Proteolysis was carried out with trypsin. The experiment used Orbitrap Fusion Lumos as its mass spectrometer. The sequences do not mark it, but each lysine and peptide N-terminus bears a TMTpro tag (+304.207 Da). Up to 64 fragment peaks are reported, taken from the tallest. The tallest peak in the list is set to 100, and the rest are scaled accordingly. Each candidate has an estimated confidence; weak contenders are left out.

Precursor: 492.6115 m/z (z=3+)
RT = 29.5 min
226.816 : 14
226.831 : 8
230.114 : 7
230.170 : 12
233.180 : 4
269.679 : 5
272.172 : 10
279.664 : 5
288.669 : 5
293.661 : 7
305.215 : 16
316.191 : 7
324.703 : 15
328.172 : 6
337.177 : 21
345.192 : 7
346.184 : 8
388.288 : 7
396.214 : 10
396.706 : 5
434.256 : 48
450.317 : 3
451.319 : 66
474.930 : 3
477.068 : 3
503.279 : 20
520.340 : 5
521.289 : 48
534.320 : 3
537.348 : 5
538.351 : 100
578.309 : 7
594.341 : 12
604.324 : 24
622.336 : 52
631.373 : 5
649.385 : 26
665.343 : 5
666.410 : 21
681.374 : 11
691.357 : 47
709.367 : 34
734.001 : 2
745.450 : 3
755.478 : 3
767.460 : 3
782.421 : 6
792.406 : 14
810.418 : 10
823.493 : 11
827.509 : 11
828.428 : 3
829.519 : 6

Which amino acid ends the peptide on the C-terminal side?
Lysine (K)

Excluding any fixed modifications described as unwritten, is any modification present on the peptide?
No modification to report.

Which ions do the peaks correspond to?
y_1 +K = 451.319; y_2 +S = 538.351; y_2²⁺ = 269.679; y_3 +Q = 666.410; y_4 +T = 767.460; b_1 +E = 434.256; b_2 +S = 521.289; b_3 +T = 622.336; b_4 +S = 709.367; b_5 +T = 810.418; y_2-H2O = 520.340; y_3-NH3 = 649.385; y_3-H2O²⁺ = 324.703; b_2-H2O = 503.279; b_3-H2O = 604.324; b_4-H2O = 691.357; b_5-H2O = 792.406; a_3 = 594.341; a_4 = 681.374; a_5 = 782.421; int(TQ) = 230.114; intact tag = 305.215

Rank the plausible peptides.
ESTSTQSK, probability 99%